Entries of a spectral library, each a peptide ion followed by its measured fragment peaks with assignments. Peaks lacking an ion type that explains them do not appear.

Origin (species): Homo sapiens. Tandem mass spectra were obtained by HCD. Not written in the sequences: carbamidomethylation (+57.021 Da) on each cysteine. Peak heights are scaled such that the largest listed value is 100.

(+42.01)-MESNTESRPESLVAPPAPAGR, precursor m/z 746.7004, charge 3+
141.103=4 "AP-CO internal"
146.064=6 "a(1)"
169.098=5 "AP internal"
174.059=11 "b(1)"
227.102=2 "PE internal"
266.150=2 "APP internal"
284.665=8 "y(6)²⁺"
296.126=3 "PES-H2O internal"
303.102=9 "b(2)"
314.136=3 "PES internal"
333.191=51 "y(7)²⁺"
368.710=2 "y(8)²⁺"
372.123=2 "b(3)-H2O"
383.204=3 "y(4)-NH3"
390.135=3 "b(3)"
400.232=9 "y(4)"
471.271=5 "y(5)"
568.323=37 "y(6)"
587.216=3 "b(5)-H2O"
605.226=5 "b(5)"
636.763=4 "b(11)-H2O²⁺"
637.263=5 "b(11)-NH3²⁺"
645.770=2 "b(11)²⁺"
648.351=5 "y(7)-NH3"
665.376=100 "y(7)"
693.307=4 "b(12)-H2O²⁺"
709.403=2 "y(14)²⁺"
716.260=2 "b(6)-H2O"
736.413=34 "y(8)"
752.919=6 "y(15)²⁺"
817.439=6 "y(16)²⁺"
835.481=10 "y(9)"
867.963=8 "y(17)²⁺"
916.481=2 "y(18)-NH3²⁺"
924.986=7 "y(18)²⁺"
959.994=3 "y(19)-NH3²⁺"
968.502=11 "y(19)²⁺"
977.403=12 "b(8)"
1024.516=2 "y(20)-NH3²⁺"
1033.022=3 "y(20)²⁺"
1203.496=3 "b(10)"
1261.692=2 "y(13)"
1272.518=6 "b(11)-H2O"
1290.532=8 "b(11)"
1375.619=3 "a(12)"
1403.618=15 "b(12)"
1474.685=3 "a(13)"
1502.689=5 "b(13)"
1545.729=4 "a(14)"
1573.723=11 "b(14)"
P(correct): 0.99

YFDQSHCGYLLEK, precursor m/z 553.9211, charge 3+
120.081=13 "imm F"
129.102=28 "y(1)-H2O"
130.086=15 "y(1)-NH3"
136.076=100 "imm Y"
147.113=27 "y(1)"
258.145=15 "y(2)-H2O"
276.156=10 "y(2)"
283.144=24 "a(2)"
389.240=8 "y(3)"
502.323=5 "y(4)"
609.285=5 "y(10)-NH3²⁺"
675.312=5 "y(11)²⁺"
722.410=5 "y(6)"
882.437=18 "y(7)"
995.366=5 "b(8)"
1019.501=5 "y(8)"
1106.534=5 "y(9)"
P(correct): 0.99